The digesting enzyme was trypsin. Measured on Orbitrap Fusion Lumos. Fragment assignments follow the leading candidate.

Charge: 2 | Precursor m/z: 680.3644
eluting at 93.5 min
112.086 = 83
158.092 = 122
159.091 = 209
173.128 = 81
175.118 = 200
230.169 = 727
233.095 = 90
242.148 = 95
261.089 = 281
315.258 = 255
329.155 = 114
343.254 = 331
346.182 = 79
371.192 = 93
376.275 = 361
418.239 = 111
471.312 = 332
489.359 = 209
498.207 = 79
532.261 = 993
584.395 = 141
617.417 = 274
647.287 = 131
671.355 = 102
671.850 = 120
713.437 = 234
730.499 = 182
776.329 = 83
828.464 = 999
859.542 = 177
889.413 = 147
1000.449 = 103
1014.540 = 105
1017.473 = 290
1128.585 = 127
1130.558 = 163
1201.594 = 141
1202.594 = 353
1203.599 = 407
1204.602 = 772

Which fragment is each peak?
112.09: R-NH3 immonium, 158.09: y1-NH3, 159.09: W immonium, 175.12: y1, 230.17: whole tag, 242.15: QL internal, 315.26: a1, 329.16: y3-NH3, 343.25: b1, 346.18: y3, 371.19: QLE internal, 471.31: b2, 532.26: y4, 584.40: b3, 647.29: y5, 671.36: p-H2O^2+, 671.85: p-NH3^2+, 713.44: b4, 776.33: y6, 828.46: b5, 889.41: y7, 1000.45: y8-NH3, 1014.54: b6, 1017.47: y8, 1128.59: b7

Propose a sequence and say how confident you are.
(tmt)-IQLEDWNGR (confidence 0.99)

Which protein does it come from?
Fibrinogen C-terminal domain-containing protein (FGG, A0ABI7YZQ5), residues 285 to 293.

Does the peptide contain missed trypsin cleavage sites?
No, none.

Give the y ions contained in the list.
y1, y3, y4, y5, y6, y7 and y8.

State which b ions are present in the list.
b1, b2, b3, b4, b5, b6 and b7.